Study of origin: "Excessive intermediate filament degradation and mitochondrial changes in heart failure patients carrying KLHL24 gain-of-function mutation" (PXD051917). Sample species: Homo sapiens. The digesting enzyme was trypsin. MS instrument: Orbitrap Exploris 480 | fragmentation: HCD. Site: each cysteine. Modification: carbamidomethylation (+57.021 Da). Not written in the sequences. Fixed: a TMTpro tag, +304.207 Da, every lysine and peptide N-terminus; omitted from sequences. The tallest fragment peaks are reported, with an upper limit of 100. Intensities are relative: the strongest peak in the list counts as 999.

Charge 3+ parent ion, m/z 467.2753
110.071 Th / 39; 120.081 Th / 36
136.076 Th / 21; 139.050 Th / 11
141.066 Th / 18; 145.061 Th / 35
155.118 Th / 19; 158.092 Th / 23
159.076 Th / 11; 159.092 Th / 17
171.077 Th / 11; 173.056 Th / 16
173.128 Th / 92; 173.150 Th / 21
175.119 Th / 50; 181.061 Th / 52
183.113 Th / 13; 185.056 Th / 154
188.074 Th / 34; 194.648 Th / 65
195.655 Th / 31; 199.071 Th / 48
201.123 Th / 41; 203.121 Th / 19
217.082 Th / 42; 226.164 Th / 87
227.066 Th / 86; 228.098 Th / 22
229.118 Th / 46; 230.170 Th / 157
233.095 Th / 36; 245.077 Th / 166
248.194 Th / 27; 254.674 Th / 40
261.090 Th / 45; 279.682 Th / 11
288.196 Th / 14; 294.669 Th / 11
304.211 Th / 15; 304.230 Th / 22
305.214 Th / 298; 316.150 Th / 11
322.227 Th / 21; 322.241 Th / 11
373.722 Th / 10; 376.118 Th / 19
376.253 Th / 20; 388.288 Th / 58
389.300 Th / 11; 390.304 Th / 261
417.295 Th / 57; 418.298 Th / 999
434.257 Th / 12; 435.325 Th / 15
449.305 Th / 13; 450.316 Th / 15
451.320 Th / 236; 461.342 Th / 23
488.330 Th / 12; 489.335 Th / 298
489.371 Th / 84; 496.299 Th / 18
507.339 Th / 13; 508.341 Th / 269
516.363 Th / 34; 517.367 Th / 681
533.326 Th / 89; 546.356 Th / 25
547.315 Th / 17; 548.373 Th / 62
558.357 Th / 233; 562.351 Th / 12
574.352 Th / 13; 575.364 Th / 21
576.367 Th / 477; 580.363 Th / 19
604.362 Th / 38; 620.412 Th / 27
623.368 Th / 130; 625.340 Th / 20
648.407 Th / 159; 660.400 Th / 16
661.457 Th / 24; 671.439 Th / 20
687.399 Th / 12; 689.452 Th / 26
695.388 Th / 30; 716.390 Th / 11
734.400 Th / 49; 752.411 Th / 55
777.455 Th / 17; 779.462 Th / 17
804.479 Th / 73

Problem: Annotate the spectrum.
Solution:
y1 +K	451.320
y1(2+)	226.164
y2 +G	508.341
y2(2+)	254.674
y3 +D	623.368
y4 +E	752.411
b1 +L	418.298
b2 +V	517.367
b3 +M	648.407
b4 +E	777.455
y4-H2O	734.400
a1	390.304
a2	489.371
a3	620.412
internal-DG-CO	145.061
internal-DG	173.056
internal-ED-CO	217.082
internal-ED-H2O	227.066
internal-ME-CO	233.095
internal-ED	245.077
internal-ME	261.090
internal-MED	376.118
whole tag	305.214

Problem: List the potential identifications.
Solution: LVMEDGK, firm

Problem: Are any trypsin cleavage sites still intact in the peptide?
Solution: Zero.

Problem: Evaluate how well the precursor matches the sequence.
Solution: The error is +0.2 ppm, given a calculated m/z of 467.2752.

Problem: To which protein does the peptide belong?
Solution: Glutamine--tRNA ligase (QARS1, P47897), residues 406 to 412.